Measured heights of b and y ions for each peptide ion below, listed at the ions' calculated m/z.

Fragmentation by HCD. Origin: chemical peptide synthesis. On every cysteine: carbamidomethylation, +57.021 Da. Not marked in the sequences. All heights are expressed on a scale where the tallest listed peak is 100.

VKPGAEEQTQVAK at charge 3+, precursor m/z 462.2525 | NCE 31
'147.113','46' (y1)
'218.150','39' (y2)
'228.171','45' (b2)
'291.666','6' (b6^2)
'317.218','23' (y3)
'445.277','24' (y4)
'546.325','71' (y5)
'579.293','100' (y11^2)
'582.325','10' (b6)
'643.341','31' (y12^2)
'674.383','34' (y6)
'711.367','9' (b7)
'803.426','21' (y7)
'1060.527','14' (y10)

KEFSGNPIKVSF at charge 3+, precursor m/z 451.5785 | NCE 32
'166.086','100' (y1)
'253.118','19' (y2)
'258.145','11' (b2)
'345.713','63' (y6^2)
'405.213','10' (b3)
'480.282','45' (y4)
'492.245','10' (b4)
'549.267','38' (b5)
'593.366','30' (y5)
'663.310','23' (b6)
'690.419','34' (y6)

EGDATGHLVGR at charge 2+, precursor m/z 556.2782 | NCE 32
'175.119','41' (y1)
'187.071','15' (b2)
'232.140','100' (y2)
'291.180','18' (y5^2)
'302.098','41' (b3)
'319.690','16' (y6^2)
'331.209','98' (y3)
'370.214','16' (y7^2)
'373.135','8' (b4)
'405.733','14' (y8^2)
'444.293','76' (y4)
'474.183','7' (b5)
'491.757','9' (y10^2)
'581.352','42' (y5)
'638.373','99' (y6)
'668.263','11' (b7)
'739.421','45' (y7)
'781.348','6' (b8)
'810.458','10' (y8)

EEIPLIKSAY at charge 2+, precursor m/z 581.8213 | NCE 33
'182.081','14' (y1)
'253.118','3' (y2)
'259.092','100' (b2)
'340.150','2' (y3)
'372.177','5' (b3)
'396.237','57' (y7^2)
'452.779','3' (y8^2)
'468.245','36' (y4)
'581.329','27' (y5)
'582.313','7' (b5)
'694.413','12' (y6)
'791.466','70' (y7)
'904.550','4' (y8)
'910.524','1' (b8)

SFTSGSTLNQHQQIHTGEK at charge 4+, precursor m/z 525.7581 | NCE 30
'147.113','14' (y1)
'235.108','41' (b2)
'286.145','3' (y5^2)
'333.177','10' (y3)
'336.155','10' (b3)
'434.225','17' (y4)
'511.930','10' (y13^3)
'539.275','18' (y9^2)
'540.941','5' (y14^3)
'559.948','13' (y15^3)
'571.283','17' (y5)
'588.959','11' (y16^3)
'603.305','4' (y10^2)
'622.642','8' (y17^3)
'660.326','43' (y11^2)
'684.367','4' (y6)
'716.868','40' (y12^2)
'767.392','40' (y13^2)
'810.908','24' (y14^2)
'812.426','5' (y7)
'839.419','100' (y15^2)
'882.935','39' (y16^2)
'940.485','11' (y8)
'1077.544','3' (y9)

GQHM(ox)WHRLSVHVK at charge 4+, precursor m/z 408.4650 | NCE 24
'147.113','25' (y1)
'186.087','18' (b2)
'192.124','4' (y3^2)
'246.181','14' (y2)
'323.146','3' (b3)
'383.240','4' (y3)
'436.905','5' (y10^3)
'462.560','10' (b11^3)
'482.591','100' (y11^3)
'488.296','16' (y8^2)
'575.272','10' (b9^2)
'581.336','6' (y9^2)
'624.806','15' (b10^2)
'654.853','4' (y10^2)
'693.336','10' (b11^2)

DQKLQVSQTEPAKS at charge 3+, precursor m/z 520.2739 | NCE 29
'106.050','6' (y1)
'201.621','3' (y4^2)
'234.145','19' (y2)
'244.093','21' (b2)
'305.182','5' (y3)
'307.169','11' (b5^2)
'316.666','5' (y6^2)
'356.703','11' (b6^2)
'372.188','8' (b3)
'380.695','5' (y7^2)
'400.219','15' (b7^2)
'402.235','100' (y4)
'424.211','5' (y8^2)
'464.248','6' (b8^2)
'473.746','1' (y9^2)
'485.272','13' (b4)
'514.772','7' (b9^2)
'531.277','17' (y5)
'537.775','1' (y10^2)
'579.293','2' (b10^2)
'594.317','1' (y11^2)
'613.330','46' (b5)
'632.325','52' (y6)
'658.364','24' (y12^2)
'712.399','23' (b6)
'722.394','1' (y13^2)
'727.386','1' (b13^2)
'760.384','23' (y7)
'799.431','7' (b7)
'847.416','30' (y8)
'927.489','3' (b8)
'946.484','5' (y9)
'1028.537','1' (b9)
'1157.580','1' (b10)

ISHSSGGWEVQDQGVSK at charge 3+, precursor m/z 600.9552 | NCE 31
'147.113','32' (y1)
'201.123','37' (b2)
'234.145','44' (y2)
'390.235','21' (y4)
'406.688','9' (b8^2)
'425.214','9' (b4)
'430.727','14' (y8^2)
'471.209','22' (b9^2)
'512.246','8' (b5)
'518.293','28' (y5)
'626.289','33' (b7)
'633.320','65' (y6)
'761.379','81' (y7)
'812.369','61' (b8)
'860.447','62' (y8)
'941.411','100' (b9)
'989.490','17' (y9)
'1040.480','15' (b10)

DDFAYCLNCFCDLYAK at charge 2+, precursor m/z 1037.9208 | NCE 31
'147.113','13' (y1)
'218.150','27' (y2)
'231.061','17' (b2)
'378.130','100' (b3)
'381.213','32' (y3)
'449.167','67' (b4)
'494.297','19' (y4)
'609.324','14' (y5)
'612.230','16' (b5)
'652.294','1' (y10^2)
'732.309','2' (y11^2)
'769.355','26' (y6)
'772.261','6' (b6)
'813.841','2' (y12^2)
'885.345','3' (b7)
'916.423','23' (y7)
'999.388','1' (b8)
'1076.454','26' (y8)
'1159.418','2' (b9)
'1190.497','51' (y9)
'1303.581','31' (y10)
'1463.612','34' (y11)
'1626.675','10' (y12)
'1697.712','3' (y13)

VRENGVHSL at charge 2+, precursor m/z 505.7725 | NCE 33
'110.071','84' (Imm-H)
'132.102','9' (y1)
'219.134','22' (y2)
'356.193','14' (y3)
'396.709','45' (b7^2)
'440.225','33' (b8^2)
'556.284','19' (b5)
'655.352','100' (b6)
'792.411','11' (b7)

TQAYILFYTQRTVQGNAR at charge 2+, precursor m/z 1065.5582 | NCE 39
'175.119','34' (y1)
'230.114','81' (b2)
'246.156','6' (y2)
'301.151','100' (b3)
'417.220','8' (y4)
'464.214','30' (b4)
'515.281','4' (y9^2)
'545.279','7' (y5)
'577.298','12' (b5)
'644.347','11' (y6)
'745.395','13' (y7)
'1440.734','4' (y12)

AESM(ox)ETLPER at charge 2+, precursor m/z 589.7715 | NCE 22
'175.119','5' (y1)
'201.087','24' (b2)
'288.119','7' (b3)
'304.162','3' (y2)
'401.214','100' (y3)
'435.154','7' (b4)
'446.216','8' (y7^2)
'489.732','99' (y8^2)
'514.298','21' (y4)
'554.253','6' (y9^2)
'564.197','10' (b5)
'615.346','27' (y5)
'665.245','9' (b6)
'744.389','25' (y6)
'778.329','23' (b7)
'875.382','1' (b8)
'891.424','8' (y7)
'978.456','30' (y8)
'1004.424','2' (b9)
'1107.499','1' (y9)

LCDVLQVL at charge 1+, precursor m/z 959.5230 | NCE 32
'132.102','7' (y1)
'231.170','2' (y2)
'274.122','30' (b2)
'359.229','4' (y3)
'389.149','100' (b3)
'472.313','2' (y4)
'488.217','73' (b4)
'601.301','23' (b5)
'729.360','16' (b6)
'828.428','7' (b7)

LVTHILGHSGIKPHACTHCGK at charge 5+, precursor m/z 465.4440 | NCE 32
'147.113','62' (y1)
'204.134','58' (y2)
'213.160','50' (b2)
'324.138','11' (y8^3)
'356.488','15' (y9^3)
'364.165','100' (y3)
'417.173','33' (y7^2)
'451.266','12' (b4)
'455.889','15' (y12^3)
'484.899','56' (y13^3)
'485.703','17' (y8^2)
'530.586','32' (y14^3)
'534.229','50' (y9^2)
'549.593','36' (y15^3)
'587.287','70' (y16^3)
'598.277','23' (y10^2)
'624.982','75' (y17^3)
'670.668','30' (y18^3)
'683.329','44' (y12^2)
'704.351','22' (y19^3)
'726.845','76' (y13^2)
'762.302','21' (y6)
'823.886','22' (y15^2)
'833.339','32' (y7)
'880.428','16' (y16^2)
'970.398','11' (y8)
'1067.451','18' (y9)